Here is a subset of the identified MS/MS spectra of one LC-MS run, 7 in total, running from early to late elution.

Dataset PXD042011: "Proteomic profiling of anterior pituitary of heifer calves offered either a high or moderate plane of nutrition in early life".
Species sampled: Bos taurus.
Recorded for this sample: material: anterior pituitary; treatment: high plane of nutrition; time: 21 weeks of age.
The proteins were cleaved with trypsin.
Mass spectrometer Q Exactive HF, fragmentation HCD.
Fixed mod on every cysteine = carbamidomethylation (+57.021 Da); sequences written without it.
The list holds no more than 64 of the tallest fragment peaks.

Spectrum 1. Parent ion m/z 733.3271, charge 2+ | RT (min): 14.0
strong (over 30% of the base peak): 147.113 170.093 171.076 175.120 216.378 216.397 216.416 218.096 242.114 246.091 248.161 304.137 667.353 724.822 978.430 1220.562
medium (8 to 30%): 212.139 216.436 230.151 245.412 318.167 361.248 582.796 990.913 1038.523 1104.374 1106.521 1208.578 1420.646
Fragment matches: 147.113 is y1 +K, 248.161 is y2 +T, 361.248 is y3 +I, 978.430 is y8, 1106.521 is y9 +K, 1220.562 is y10 +N, 246.091 is b2 +NM, 230.151 is y2-H2O, 218.096 is a2, 724.822 is precursor-NH3^2
Putative IDs: {"NMNKDDEEEITK": "secure, 99%"}

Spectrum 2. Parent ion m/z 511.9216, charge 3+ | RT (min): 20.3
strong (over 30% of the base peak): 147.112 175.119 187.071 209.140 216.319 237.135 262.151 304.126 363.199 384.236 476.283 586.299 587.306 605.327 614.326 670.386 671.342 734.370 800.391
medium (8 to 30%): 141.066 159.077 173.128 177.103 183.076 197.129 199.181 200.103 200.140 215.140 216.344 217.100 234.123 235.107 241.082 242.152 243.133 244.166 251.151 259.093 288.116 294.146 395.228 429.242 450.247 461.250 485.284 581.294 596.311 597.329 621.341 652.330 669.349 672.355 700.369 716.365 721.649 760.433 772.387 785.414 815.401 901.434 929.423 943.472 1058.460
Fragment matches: 175.119 is y1 +R, 262.151 is y2 +S, 363.199 is y3 +T, 476.283 is y4 +L, 605.327 is y5 +E, 734.370 is y6 +E, 384.236 is b3 +RNL, 614.326 is b5 +ET, 671.342 is b6 +G, 800.391 is b7 +E, 716.365 is y6-H2O, 596.311 is b5-H2O
Putative IDs: {"RNLETGEEELTSR": "secure, 99%"}

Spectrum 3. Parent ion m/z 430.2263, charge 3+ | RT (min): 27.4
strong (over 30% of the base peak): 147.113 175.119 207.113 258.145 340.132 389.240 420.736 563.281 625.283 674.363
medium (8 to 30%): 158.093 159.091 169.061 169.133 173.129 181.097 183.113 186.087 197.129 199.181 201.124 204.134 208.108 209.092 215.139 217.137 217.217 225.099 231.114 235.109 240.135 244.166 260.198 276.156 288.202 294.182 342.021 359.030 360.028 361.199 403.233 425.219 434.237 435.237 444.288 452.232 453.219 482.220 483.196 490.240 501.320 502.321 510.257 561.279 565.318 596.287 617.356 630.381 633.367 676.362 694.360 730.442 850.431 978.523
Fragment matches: 175.119 is y1 +R, 434.237 is y4 +STA, 563.281 is y5 +E, 676.362 is y6 +I, 158.093 is y1-NH3, 482.220 is b4-H2O, 483.196 is b4-NH3, 596.287 is b5-NH3
Putative IDs: {"QFSHLIESTAR": "probable, 90%"}

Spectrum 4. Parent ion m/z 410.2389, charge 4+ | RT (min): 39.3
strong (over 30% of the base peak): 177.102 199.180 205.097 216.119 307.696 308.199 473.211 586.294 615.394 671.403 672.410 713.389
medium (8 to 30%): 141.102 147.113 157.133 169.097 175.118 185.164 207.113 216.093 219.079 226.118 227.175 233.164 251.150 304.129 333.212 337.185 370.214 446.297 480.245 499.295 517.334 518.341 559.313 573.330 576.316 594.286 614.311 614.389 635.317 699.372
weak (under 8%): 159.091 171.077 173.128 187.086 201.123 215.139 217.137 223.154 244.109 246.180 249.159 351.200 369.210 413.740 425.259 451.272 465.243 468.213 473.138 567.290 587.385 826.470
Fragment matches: 147.113 is y1 +K, 499.295 is y4 +SHK, 614.311 is y5 +D, 713.389 is y6 +V, 826.470 is y7 +L, 413.740 is y7^2, 473.211 is b4, 586.294 is b5 +L, 699.372 is b6 +L
Putative IDs: {"RNSDLLLLVDSHKK": "secure, 99%"}

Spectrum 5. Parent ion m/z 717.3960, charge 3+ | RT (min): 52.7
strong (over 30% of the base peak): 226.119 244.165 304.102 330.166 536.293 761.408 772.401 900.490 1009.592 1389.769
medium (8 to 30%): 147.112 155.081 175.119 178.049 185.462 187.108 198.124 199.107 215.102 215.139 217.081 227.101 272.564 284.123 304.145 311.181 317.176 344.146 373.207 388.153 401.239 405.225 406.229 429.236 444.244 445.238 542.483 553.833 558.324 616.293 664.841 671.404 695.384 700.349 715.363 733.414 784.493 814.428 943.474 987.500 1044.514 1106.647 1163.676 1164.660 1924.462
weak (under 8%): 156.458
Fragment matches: 147.112 is y1 +K, 244.165 is y2 +P, 445.238 is y5 +GGS, 558.324 is y6 +L, 671.404 is y7 +L, 784.493 is y8 +L, 1009.592 is y10 +PQ, 1106.647 is y11 +P, 553.833 is y11^2, 1163.676 is y12 +G, 1389.769 is y14 +PE, 695.384 is y14^2, 155.081 is b2 +GP, 311.181 is b3 +R, 536.293 is b5 +PQ, 317.176 is b6^2 +P, 761.408 is b7 +Q, 987.500 is b9 +PE, 1044.514 is b10 +G, 198.124 is int. PQ-CO, 199.107 is int. PE-CO, 226.119 is int. PQ, 227.101 is int. PE, 284.123 is int. PEG
Putative IDs: {"GPRPQPQPEGPPQLLLGGSPK": "secure, 99%"}
Likely also present: DVEFEVVGDAPEK/2 at m/z 717.34, with 215.102 is b2, 344.146 is b3, 373.207 is y3, 444.244 is y4, 616.293 is y6, 715.363 is y7, 814.428 is y8, 943.474 is y9

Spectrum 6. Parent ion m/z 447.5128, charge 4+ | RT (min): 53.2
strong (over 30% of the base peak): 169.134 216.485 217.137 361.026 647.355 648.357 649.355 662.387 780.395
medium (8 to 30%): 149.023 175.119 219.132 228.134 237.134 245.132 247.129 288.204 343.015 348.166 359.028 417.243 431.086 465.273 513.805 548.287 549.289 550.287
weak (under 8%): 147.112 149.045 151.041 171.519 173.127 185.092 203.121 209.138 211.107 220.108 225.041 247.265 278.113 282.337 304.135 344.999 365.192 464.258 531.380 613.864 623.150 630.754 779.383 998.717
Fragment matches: 175.119 is y1 +R, 465.273 is y8^2, 513.805 is y9^2 +P, 613.864 is y11^2 +SL, 662.387 is y12^2 +P, 228.134 is b2 +VQ, 464.258 is b4 +VH, 648.357 is b6 +PS, 211.107 is b2-NH3
Putative IDs: {"VQVHPSLPTSLLRPSR": "probable, 90%"}

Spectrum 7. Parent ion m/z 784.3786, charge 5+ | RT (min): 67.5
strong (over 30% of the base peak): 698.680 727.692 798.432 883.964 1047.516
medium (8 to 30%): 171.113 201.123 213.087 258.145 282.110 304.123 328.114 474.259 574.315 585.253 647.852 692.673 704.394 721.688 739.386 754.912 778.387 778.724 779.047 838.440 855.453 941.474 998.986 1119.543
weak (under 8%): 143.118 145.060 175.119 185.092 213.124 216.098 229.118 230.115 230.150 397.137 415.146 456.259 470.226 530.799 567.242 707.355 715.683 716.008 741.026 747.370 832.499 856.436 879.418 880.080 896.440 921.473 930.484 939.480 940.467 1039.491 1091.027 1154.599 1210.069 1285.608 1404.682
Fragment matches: 896.440 is y8, 1285.608 is y11 +PYE, 707.355 is y12^2 +K, 940.467 is y16^2, 879.418 is y22^3, 229.118 is b2 +DL, 456.259 is b4 +AR, 739.386 is b7 +PGE, 838.440 is b8 +V, 939.480 is b9 +T, 1154.599 is b11 +QS, 921.473 is b9-H2O, 201.123 is a2
Putative IDs: {"DLARPGEVTQSQAFDFEFTHVEKPYESYTGQNVK": "probable, 90%"}